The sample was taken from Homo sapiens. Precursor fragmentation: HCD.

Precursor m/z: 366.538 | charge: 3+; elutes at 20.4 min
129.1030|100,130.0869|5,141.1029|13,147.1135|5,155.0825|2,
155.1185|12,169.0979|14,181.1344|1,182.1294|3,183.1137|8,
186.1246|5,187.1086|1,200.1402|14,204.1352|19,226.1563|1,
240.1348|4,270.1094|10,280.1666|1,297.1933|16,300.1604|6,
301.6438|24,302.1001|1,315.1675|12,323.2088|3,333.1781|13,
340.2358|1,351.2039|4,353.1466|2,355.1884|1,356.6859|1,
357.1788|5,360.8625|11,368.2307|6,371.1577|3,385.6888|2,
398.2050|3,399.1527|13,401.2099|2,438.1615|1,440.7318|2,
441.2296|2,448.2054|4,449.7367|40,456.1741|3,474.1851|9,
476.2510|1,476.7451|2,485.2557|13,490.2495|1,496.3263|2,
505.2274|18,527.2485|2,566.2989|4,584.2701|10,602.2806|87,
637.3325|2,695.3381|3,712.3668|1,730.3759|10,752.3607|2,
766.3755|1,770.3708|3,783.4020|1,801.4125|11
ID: KAPAKPGDEGK
Confidence: near certain
PTMs: none; Chemical formula: C47H80N14O16; Bonds covered: 10 of 10
Identified fragments: 129.10 = y1-H2O, 130.09 = y1-NH3, 141.10 = AP-CO internal, 147.11 = y1, 155.08 = PG internal, 169.10 = AP internal, 182.13 = b2-H2O, 183.11 = b2-NH3, 186.12 = y2-H2O, 187.11 = y2-NH3, 200.14 = b2, 204.14 = y2, 226.16 = KP internal, 240.13 = APA internal, 270.11 = PGD internal, 280.17 = b3-NH3, 297.19 = b3, 300.16 = y9(3+), 301.64 = y6(2+), 302.10 = GDE internal, 315.17 = y3-H2O, 333.18 = y3, 340.24 = a4, 351.20 = b4-NH3, 356.69 = y7-H2O(2+), 357.18 = y7-NH3(2+), 360.86 = prec-NH3(3+), 368.23 = b4, 398.21 = KPGD internal, 399.15 = PGDE internal, 401.21 = y8(2+), 440.73 = y9-H2O(2+), 441.23 = y9-H2O(2+) isotope, 448.21 = y4, 449.74 = y9(2+), 456.17 = PGDEG internal, 476.25 = b10(2+), 476.75 = y10-NH3(2+), 485.26 = y10(2+), 496.33 = b5, 505.23 = y5, 566.30 = PAKPGD internal, 584.27 = y6-H2O, 602.28 = y6, 712.37 = y7-H2O, 730.38 = y7, 783.40 = y8-H2O, 801.41 = y8